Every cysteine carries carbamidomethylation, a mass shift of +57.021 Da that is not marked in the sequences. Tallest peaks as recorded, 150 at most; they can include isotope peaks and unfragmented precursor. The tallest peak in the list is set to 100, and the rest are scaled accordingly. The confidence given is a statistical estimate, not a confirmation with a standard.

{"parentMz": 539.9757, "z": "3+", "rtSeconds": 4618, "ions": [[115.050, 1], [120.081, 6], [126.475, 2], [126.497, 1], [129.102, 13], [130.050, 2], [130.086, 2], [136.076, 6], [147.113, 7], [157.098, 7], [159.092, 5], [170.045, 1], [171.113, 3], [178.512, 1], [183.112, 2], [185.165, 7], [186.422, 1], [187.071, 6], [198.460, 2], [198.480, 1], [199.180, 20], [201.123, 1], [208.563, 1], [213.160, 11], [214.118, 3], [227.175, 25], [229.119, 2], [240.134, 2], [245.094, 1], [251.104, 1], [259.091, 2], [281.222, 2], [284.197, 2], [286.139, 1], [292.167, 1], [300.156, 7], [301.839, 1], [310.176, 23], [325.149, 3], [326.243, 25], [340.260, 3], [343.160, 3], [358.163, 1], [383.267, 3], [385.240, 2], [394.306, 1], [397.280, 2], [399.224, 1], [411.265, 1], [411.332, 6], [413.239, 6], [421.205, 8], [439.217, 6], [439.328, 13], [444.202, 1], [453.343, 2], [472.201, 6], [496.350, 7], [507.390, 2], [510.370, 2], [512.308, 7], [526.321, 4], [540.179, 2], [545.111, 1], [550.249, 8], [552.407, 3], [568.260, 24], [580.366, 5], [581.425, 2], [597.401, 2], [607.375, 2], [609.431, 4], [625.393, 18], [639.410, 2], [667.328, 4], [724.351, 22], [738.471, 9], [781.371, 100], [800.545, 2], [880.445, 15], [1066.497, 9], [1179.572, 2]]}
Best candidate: ILVLLGEVGGVEEYK
Chance of being right: 0.99
Also possible: nothing close
Precursor mass error: +1.7 ppm
Share of listed intensity explained: 79%
Cleavages seen: 13 of 14
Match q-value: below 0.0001
Protein: ATP citrate synthase (acl1, A0A8S8ZNB4)
Residues: 272-286
Neutral mass: 1616.905 Da
Residues whose order the peaks leave open: none
Annotation: 781.37 -> y7 | 326.24 -> b3 | 227.18 -> b2 | 568.26 -> y4 | 310.18 -> y2 | 724.35 -> y6 | 199.18 -> a2 | 880.45 -> y8 | 129.10 -> y1-H2O | 439.33 -> b4 | 213.16 -> int. LV | 1066.50 -> y10 | 738.47 -> b7 | 550.25 -> y4-H2O | 421.21 -> y3-H2O | 147.11 -> y1 | 185.17 -> int. LV-CO | 300.16 -> int. LGE | 157.10 -> int. VG | 413.24 -> int. LLGE | 411.33 -> a4 | 187.07 -> int. GE | 136.08 -> imm. Y | 439.22 -> y3 | 667.33 -> y5 | 609.43 -> b6 | 214.12 -> int. VGG | 552.41 -> b5 | 343.16 -> int. GEVG | 171.11 -> int. LG | 383.27 -> int. VLLG | 284.20 -> int. LLG | 229.12 -> int. EV | 1179.57 -> y11 | 259.09 -> int. EE | 130.09 -> y1-NH3 | 292.17 -> y2-H2O | 286.14 -> int. GEV | 399.22 -> int. LGEV | 201.12 -> int. EV-CO | 358.16 -> int. VEE | 115.05 -> int. GG

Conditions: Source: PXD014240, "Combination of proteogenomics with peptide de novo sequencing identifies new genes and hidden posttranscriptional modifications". The biological source of the sample is Sordaria macrospora. Conditions of this sample: strain: R19027 (wild type); genotype: wild type; genome: PRJNA391581; material: mycelium; time: 7 days; medium: BMM liquid medium; method: trypsin digestion, pH 8. Cleaved with trypsin.